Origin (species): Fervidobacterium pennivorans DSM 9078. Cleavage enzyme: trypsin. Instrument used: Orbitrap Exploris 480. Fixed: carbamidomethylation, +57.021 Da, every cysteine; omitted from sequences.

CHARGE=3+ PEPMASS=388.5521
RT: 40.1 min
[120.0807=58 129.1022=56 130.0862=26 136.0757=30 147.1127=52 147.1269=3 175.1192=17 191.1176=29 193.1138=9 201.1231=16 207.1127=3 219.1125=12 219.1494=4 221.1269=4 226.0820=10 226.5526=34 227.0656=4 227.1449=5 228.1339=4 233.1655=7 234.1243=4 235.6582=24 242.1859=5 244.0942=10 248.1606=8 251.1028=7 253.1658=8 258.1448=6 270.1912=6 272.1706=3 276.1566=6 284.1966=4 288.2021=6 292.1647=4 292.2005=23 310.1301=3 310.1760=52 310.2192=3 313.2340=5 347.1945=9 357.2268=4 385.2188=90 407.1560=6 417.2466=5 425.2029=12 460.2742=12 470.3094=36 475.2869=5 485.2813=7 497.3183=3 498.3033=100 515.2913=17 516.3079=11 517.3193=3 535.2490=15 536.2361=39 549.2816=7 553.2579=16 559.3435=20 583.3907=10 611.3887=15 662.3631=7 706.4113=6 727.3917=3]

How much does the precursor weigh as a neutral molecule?
From (m/z − 1.00728) × 3 we get 1162.634 Da.

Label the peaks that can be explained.
147.11 y1
310.18 y2
425.20 y3
553.26 y4
270.19 b2
385.22 b3
193.11 b3++
498.30 b4
611.39 b5
129.10 y1-H2O
130.09 y1-NH3
292.16 y2-H2O
535.25 y4-H2O
536.24 y4-NH3
253.17 b2-NH3
357.23 a3
470.31 a4
583.39 a5
244.09 QD internal
407.16 QDY internal
136.08 imm. Y

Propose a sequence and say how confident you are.
LRDLIQDYK - confident
Looks chimeric with: AFVLAEK (2+, m/z 389.23): b2 219.11, y2 276.16, y3 347.19, y4 460.27, y5 559.34, y6 706.41